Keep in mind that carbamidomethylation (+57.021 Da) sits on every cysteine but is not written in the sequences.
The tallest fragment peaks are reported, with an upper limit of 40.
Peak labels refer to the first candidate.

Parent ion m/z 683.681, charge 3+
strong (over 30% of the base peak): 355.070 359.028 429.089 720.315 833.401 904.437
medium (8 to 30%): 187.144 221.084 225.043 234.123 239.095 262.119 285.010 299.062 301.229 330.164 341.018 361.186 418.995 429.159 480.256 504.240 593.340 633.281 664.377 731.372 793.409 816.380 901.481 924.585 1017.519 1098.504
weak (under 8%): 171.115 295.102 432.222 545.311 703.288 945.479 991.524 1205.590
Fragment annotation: 504.240 is y4, 633.281 is y5 +E, 720.315 is y6 +S, 833.401 is y7 +I, 904.437 is y8 +A, 1017.519 is y9 +L, 1205.590 is y11 +GM, 262.119 is b2 +NF, 361.186 is b3 +V, 432.222 is b4 +A, 545.311 is b5 +L, 731.372 is b7 +AD, 901.481 is b9 +LG, 703.288 is y6-17, 816.380 is y7-17, 234.123 is a2, 330.164 is internal ISE
Likeliest peptide: NFVALADLGMLAISENNEK
Conf.: 99%
Next best: none found
PTMs: none | Elemental formula: C89H145N23O30S | Theoretical neutral mass: 2048.0248 Da | Bonds covered: 13 of 18 | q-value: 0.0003 | Protein: Putative tetratricopeptide repeat domain protein (PBR_1916, D8DZ11) | Species: Segatella baroniae

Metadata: Sample source (organism): Segatella baroniae B14. The sample: strain: B14; material: cells; medium: M2-B. Digested with trypsin. The instrument was Q Exactive HF, and the fragmentation method was HCD.